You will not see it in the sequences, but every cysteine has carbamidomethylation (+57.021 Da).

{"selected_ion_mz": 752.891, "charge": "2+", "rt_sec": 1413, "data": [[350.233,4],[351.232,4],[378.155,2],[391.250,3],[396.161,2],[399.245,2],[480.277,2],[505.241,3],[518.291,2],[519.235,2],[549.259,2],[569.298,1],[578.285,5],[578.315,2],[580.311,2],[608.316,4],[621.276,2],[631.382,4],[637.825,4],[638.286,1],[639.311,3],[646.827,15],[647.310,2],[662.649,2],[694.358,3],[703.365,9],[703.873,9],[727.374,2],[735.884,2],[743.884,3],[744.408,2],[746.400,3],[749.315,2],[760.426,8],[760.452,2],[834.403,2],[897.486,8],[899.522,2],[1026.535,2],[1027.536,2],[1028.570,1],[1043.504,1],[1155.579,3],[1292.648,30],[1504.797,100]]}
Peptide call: VLHEEHELELTR [99%]
PTMs: none; Elemental formula: C65H105N19O22; Bonds covered: 8 of 11; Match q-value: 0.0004; Neutral mass: 1503.767 Da; Cleavage: one end was not made by the enzyme
Marked peaks: parent = 1504.797, y10 = 1292.648, y10²⁺ = 646.827, y11²⁺ 13C = 703.873, y11²⁺ = 703.365, y7 = 897.486, y6 = 760.426, y9²⁺ = 578.285, y5 = 631.382, y10-H2O²⁺ = 637.825, b5 = 608.316, parent-H2O²⁺ = 743.884, y11-H2O²⁺ = 694.358, y9 = 1155.579, y4 = 518.291, a5 = 580.311, y8 13C = 1027.536, y8 = 1026.535

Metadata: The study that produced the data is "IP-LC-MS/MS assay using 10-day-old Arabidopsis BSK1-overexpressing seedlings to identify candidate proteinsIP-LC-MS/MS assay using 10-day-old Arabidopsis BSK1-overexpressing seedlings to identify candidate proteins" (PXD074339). Sample source (organism): Arabidopsis thaliana. Sample details: material: seedlings; time: 10 days; extract: anti-GFP immunoprecipitation. The proteins had been digested by trypsin. Instrument used: timsTOF Pro. Fragmentation used: CID.